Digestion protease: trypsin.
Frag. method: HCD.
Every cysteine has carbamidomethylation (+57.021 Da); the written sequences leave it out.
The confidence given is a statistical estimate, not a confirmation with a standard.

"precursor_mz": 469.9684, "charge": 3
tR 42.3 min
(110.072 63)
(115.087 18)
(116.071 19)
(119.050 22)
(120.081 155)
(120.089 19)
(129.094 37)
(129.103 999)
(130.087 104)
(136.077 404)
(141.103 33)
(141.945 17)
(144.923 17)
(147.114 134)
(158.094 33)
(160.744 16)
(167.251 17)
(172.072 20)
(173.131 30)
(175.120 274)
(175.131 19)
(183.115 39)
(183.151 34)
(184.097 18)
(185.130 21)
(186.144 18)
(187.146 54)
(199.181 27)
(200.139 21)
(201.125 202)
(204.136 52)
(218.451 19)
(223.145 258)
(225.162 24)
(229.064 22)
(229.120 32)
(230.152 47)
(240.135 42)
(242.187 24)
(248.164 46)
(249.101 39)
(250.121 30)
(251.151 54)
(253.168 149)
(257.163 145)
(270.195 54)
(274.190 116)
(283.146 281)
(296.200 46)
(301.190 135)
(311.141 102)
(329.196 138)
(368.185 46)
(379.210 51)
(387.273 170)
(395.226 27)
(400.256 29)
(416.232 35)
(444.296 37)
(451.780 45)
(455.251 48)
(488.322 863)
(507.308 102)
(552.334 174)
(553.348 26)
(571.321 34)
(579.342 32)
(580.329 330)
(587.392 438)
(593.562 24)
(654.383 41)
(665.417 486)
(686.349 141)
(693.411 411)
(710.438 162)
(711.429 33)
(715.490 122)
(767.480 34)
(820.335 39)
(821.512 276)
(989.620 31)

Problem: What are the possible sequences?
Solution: {"LRYFLKVTIVR": 0.99}

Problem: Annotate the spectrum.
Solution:
120.081: Imm-F
136.077: Imm-Y
158.094: y1-17
173.131: int VT-28
175.120: y1
183.115: int VT-18
201.125: int VT
242.187: int LK
253.168: b2-17
257.163: y2-17
270.195: b2
274.190: y2
283.146: int YF-28
311.141: int YF
387.273: y3
416.232: b3-17
488.322: y4
552.334: a4
580.329: b4
587.392: y5
665.417: a5
693.411: b5
715.490: y6
821.512: b6

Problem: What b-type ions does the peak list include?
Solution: b2, b4, b5 and b6.